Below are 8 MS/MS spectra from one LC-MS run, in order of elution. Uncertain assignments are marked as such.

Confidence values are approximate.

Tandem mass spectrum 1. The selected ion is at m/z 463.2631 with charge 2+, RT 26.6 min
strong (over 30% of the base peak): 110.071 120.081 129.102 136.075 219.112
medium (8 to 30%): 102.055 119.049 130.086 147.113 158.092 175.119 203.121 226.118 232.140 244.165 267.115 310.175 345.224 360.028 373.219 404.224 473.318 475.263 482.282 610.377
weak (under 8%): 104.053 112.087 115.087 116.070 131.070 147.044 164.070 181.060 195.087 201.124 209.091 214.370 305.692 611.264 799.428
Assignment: SDIHGLRK
Posterior probability: 0.65
Not ruled out: none of these (prob. 0.35)
Fragment ions:
110.071: H immonium
112.087: R-NH3 immonium
129.102: y1-H2O
130.086: y1-NH3
147.113: y1
305.692: y5 2+
473.318: y4
610.377: y5

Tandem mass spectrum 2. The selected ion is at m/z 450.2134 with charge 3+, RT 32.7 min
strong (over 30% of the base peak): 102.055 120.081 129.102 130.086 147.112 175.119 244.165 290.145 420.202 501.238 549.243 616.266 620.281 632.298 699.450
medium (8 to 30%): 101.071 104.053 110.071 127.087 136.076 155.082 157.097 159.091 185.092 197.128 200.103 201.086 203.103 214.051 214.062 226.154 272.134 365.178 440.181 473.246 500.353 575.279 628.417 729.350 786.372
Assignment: N[+0.9840]TRNEIAEMNR
Posterior probability: 0.50
Not ruled out: NTRN[+0.9840]EIAEMNR (prob. 0.50)
The site of the modification is ambiguous.
Fragment ions (best match):
102.055: E immonium
104.053: M immonium
175.119: y1
272.134: y2-NH3
365.178: b6 2+
420.202: y3
501.238: int TRNE
549.243: y4
616.266: b5
620.281: y5
729.350: b6

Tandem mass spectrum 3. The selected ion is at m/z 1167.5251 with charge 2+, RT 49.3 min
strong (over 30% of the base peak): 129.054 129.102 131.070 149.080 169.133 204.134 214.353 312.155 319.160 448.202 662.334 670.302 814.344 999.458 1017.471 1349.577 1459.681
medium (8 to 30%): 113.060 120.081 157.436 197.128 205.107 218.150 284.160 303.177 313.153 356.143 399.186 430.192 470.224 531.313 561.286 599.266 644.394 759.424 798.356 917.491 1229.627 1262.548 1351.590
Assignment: SVPVDSAEAQSGGMPEETLEN[+0.9840]GK picked at isotope +1
Posterior probability: 0.90
Fragment ions:
129.102: y1-H2O
204.134: y2
284.160: b3
312.155: int PVD
319.160: y3
356.143: int PEE
399.186: int PVDS
430.192: y4-H2O
448.202: y4
470.224: int PVDSA
561.286: y5
599.266: int PVDSAE
662.334: y6
999.458: y9-H2O
1017.471: y9
1262.548: y12
1349.577: y13

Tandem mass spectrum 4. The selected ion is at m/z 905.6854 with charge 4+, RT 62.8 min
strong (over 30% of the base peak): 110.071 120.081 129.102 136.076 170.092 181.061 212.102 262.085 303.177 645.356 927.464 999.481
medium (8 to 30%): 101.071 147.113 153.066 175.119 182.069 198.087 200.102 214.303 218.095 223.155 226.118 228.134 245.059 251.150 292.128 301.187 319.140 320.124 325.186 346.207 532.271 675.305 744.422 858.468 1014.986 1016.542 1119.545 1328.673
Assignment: unidentified

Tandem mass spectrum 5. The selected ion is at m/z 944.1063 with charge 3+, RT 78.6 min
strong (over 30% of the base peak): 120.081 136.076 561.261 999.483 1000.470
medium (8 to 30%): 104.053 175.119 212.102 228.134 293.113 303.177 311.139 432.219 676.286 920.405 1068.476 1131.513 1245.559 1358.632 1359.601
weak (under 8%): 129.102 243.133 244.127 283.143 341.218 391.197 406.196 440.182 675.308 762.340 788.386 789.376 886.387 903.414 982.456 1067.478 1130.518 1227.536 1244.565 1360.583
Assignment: FN[+0.9840]KDQQSAFYEILNMPNLN[+0.9840]EEQR
Posterior probability: 0.70
Not ruled out: FN[+0.9840]KDQQSAFYEILNMPN[+0.9840]LNEEQR (prob. 0.15); none of these (prob. 0.15)
The site of the modification is ambiguous.
Fragment ions (best match):
104.053: M immonium
120.081: F immonium
136.076: Y immonium
175.119: y1
212.102: int PN
228.134: int LN
243.133: int EI
244.127: int N[+0.9840]K
283.143: int FY-CO
293.113: int YE
303.177: y2
311.139: int FY
341.218: int ILN
391.197: b3
406.196: int YEI
432.219: y3
440.182: int FYE
561.261: y4
676.286: y5
762.340: b6
789.376: y6
886.387: y7-NH3
903.414: y7
920.405: b8
982.456: y8-H2O
1000.470: y8
1067.478: b9
1068.476: b9 isotope
1131.513: y9
1227.536: y10-H2O
1245.559: y10
1358.632: y11

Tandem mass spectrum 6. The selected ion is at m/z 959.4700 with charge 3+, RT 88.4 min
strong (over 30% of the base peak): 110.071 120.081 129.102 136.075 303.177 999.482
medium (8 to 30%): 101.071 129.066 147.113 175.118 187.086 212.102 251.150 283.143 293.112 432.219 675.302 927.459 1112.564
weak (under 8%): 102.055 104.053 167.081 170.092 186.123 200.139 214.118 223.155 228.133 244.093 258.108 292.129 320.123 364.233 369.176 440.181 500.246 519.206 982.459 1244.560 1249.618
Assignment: FN[+0.9840]KEQQNAFYEILHLPNLNEEQR picked at isotope +1
Posterior probability: 0.65
Not ruled out: FNKEQ[+0.9840]QNAFYEILHLPNLNEEQR picked at isotope +1 (prob. 0.10); none of these (prob. 0.25)
Fragment ions (best match):
101.071: Q immonium
102.055: E immonium
110.071: H immonium
120.081: F immonium
136.075: Y immonium
175.118: y1
200.139: int NL-CO
212.102: int PN
223.155: int LH-CO
228.133: int NL
244.093: int NE
251.150: int LH
258.108: int EQ
293.112: int YE
303.177: y2
364.233: int ILH
432.219: y3
440.181: int FYE
500.246: y8 2+
675.302: y5
982.459: y8-NH3
999.482: y8
1112.564: y9
1249.618: y10

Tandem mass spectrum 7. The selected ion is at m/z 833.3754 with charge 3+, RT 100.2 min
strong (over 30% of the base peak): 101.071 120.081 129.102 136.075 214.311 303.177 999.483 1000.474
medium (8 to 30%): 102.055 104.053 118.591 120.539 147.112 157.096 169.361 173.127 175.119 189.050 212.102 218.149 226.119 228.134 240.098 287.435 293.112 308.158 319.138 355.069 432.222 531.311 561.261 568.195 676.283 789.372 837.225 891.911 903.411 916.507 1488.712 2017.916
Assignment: EQQNAFYEILN[+0.9840]M[+15.9949]PNLN[+0.9840]EEQR
Posterior probability: 0.40
Not ruled out: EQQN[+0.9840]AFYEILNM[+15.9949]PNLN[+0.9840]EEQR (prob. 0.30); EQQNAFYEILNM[+15.9949]PNLN[+0.9840]EEQR picked at isotope +1 (prob. 0.10); EQQ[+0.9840]NAFYEILNM[+15.9949]PNLN[+0.9840]EEQR (prob. 0.10)
Fragment ions (best match):
101.071: Q immonium
102.055: a1
104.053: M immonium
120.081: F immonium
136.075: Y immonium
175.119: y1
212.102: int PN
228.134: int NL
240.098: b2-H2O
293.112: int YE
303.177: y2
432.222: y3
561.261: y4
676.283: y5
789.372: y6
903.411: y7
1000.474: y8
1488.712: y12

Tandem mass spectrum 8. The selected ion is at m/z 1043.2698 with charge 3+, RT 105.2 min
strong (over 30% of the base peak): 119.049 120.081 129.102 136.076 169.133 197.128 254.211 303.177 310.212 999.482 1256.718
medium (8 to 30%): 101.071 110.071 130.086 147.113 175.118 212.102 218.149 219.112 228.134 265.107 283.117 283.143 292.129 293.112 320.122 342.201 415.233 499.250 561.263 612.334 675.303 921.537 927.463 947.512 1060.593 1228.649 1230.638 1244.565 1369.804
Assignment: FAPVLINAAEIIIDIYLPVIGQSSVVDKK picked at isotope +2
Posterior probability: 0.85
Not ruled out: none of these (prob. 0.15)
Fragment ions:
101.071: Q immonium
120.081: F immonium
129.102: y1-H2O
130.086: y1-NH3
136.076: Y immonium
147.113: y1
219.112: b2
310.212: int PVL
342.201: int IID
415.233: b4
947.512: y9
1060.593: y10
1256.718: y12
1369.804: y13

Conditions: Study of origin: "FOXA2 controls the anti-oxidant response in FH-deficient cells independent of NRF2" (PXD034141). The sample was sourced from Mus musculus. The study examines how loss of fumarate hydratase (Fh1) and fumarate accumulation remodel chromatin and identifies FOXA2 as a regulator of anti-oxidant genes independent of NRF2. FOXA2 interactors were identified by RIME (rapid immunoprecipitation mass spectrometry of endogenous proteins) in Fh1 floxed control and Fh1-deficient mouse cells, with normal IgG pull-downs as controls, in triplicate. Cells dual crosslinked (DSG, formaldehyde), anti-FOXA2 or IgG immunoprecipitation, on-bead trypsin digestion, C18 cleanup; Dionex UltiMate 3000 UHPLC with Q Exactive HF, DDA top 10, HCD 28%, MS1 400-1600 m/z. Sample conditions: strain: Fh1fl/fl cell line; material: cells; genotype: wild type (Fh1 floxed); time: 48 hours culture; extract: RIME immunoprecipitation, on-bead tryptic digest. Enzymatic digestion was performed using trypsin. Note that the data were acquired on Q Exactive HF with HCD fragmentation.